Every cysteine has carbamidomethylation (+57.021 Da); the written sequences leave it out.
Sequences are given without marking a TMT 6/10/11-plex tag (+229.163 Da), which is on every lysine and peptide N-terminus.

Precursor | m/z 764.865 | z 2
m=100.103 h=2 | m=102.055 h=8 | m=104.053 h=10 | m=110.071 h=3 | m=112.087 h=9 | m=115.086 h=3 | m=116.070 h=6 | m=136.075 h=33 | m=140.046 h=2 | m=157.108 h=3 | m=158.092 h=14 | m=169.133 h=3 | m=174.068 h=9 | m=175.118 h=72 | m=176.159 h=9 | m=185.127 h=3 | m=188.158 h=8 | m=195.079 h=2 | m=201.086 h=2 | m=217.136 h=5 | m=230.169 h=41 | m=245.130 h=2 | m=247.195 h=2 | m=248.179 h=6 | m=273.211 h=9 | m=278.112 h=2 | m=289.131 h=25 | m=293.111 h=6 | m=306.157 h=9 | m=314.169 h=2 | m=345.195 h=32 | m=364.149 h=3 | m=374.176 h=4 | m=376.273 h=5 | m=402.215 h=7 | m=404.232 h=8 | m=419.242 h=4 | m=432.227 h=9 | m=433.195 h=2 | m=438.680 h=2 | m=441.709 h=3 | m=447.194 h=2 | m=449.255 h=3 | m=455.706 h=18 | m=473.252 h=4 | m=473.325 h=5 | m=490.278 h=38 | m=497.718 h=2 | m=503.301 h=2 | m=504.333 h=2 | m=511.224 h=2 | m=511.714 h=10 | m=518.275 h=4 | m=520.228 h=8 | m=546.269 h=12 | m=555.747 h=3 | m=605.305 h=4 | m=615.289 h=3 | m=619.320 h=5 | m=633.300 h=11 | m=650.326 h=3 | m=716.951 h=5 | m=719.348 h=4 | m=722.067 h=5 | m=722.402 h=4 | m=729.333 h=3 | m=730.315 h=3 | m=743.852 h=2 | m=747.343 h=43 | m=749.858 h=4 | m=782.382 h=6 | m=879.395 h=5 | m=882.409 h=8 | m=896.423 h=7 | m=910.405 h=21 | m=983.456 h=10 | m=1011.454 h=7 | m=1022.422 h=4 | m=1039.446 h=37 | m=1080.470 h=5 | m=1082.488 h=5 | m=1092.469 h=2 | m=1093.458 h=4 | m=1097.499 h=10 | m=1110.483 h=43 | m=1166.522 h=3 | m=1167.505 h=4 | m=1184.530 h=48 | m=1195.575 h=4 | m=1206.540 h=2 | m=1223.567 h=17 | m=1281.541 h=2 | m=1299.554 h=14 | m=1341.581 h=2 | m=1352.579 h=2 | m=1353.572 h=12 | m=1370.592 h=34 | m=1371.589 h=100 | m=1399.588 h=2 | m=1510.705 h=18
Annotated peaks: 175.118 y1, 306.157 y2, 419.242 y3, 490.278 y4, 619.320 y5, 782.382 y6, 896.423 y7, 983.456 y8, 1097.499 y9, 1184.530 y10, 345.195 b1, 432.227 b2, 546.269 b3, 633.300 b4, 747.343 b5, 910.405 b6, 1039.446 b7, 1110.483 b8, 1223.567 b9, 157.108 y1-H2O, 158.092 y1-NH3, 289.131 y2-NH3, 402.215 y3-NH3, 473.252 y4-NH3, 879.395 y7-NH3, 1080.470 y9-NH3, 1166.522 y10-H2O, 1167.505 y10-NH3, 615.289 b4-H2O, 729.333 b5-H2O, 730.315 b5-NH3, 1022.422 b7-NH3, 1092.469 b8-H2O, 1093.458 b8-NH3, 1206.540 b9-NH3, 404.232 a2, 518.275 a3, 605.305 a4, 719.348 a5, 882.409 a6, 1011.454 a7, 1082.488 a8, 1195.575 a9, 185.127 AL internal, 201.086 EA internal, 217.136 LM-CO internal, 245.130 LM internal, 278.112 NY internal, 293.111 YE internal, 314.169 EAL internal, 364.149 YEA internal, 102.055 immonium E, 104.053 immonium M, 112.087 immonium R-NH3, 136.075 immonium Y, 230.169 intact tag
Top candidate: DSNSNYEALMR
Reliability: 99%
Modifications: only the fixed ones
Theoretical neutral mass: 1527.7190 Da
Share of listed intensity explained: 67%
Bonds covered: 10 of 10
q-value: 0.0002
Stretches of unproven order: none

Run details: Biological source: Nematostella vectensis. Peptides were produced with trypsin as the protease. Instrument | Q Exactive.